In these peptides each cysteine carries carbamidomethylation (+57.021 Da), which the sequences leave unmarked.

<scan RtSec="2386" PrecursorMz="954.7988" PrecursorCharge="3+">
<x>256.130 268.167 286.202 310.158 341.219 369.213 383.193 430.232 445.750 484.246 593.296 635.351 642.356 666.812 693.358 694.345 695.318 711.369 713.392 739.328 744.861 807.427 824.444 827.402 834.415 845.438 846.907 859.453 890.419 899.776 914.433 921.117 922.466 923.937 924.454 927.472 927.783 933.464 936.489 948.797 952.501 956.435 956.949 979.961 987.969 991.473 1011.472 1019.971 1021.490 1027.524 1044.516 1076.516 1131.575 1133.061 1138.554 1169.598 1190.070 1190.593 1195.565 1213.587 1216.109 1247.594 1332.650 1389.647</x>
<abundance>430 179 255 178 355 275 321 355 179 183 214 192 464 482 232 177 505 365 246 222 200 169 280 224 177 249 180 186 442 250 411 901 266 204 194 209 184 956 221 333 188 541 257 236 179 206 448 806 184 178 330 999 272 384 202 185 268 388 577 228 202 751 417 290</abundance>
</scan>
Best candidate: TPGLDNLLQMSGFVGHGFMM[+15.9949]APAVAER
Conf.: favoured, 65%
Alternative assignments: TPGLDNLLQMSGFVGHGFM[+15.9949]MAPAVAER (outside chance, 35%)
Precursor neutral mass: 2861.375 Da
Annotated peaks under the best match: 256.13 (b3), 268.17 (internal PGL), 341.22 (a4), 369.21 (b4), 383.19 (internal PGLD), 484.25 (b5), 642.36 (y6), 666.81 (y12^2+), 693.36 (b7-H2O), 694.35 (b7-NH3), 695.32 (y13^2+), 711.37 (b7), 713.39 (y7), 744.86 (y14^2+), 807.43 (b8-NH3), 824.44 (b8), 834.42 (b16^2+), 846.91 (y16^2+), 890.42 (y17^2+), 921.12 (y26^3+), 927.47 (y9-CH4SO), 933.46 (p-CH4SO^3+), 948.80 (p-H2O^3+), 952.50 (b9), 987.97 (y19-CH4SO^2+), 991.47 (y9), 1011.47 (y19-NH3^2+), 1019.97 (y19^2+), 1044.52 (y20-CH4SO^2+), 1076.52 (y20^2+), 1133.06 (y21^2+), 1138.55 (y10), 1190.07 (y22^2+), 1195.57 (y11), 1247.59 (y23^2+), 1332.65 (y25^2+), 1389.65 (y13)

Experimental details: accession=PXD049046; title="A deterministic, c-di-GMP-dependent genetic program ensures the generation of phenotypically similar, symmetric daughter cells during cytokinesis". Sample organism: Myxococcus xanthus. Recorded for this sample: material: cells; treatment: biotin 100 µM and cephalexin 35 µg/ml; time: 4 h; medium: 1% CTT liquid medium; extract: streptavidin enrichment of biotinylated proteins, on-bead tryptic digest. Proteins were proteolysed with trypsin. Fragment spectra were generated by HCD and measured on Orbitrap Exploris 480.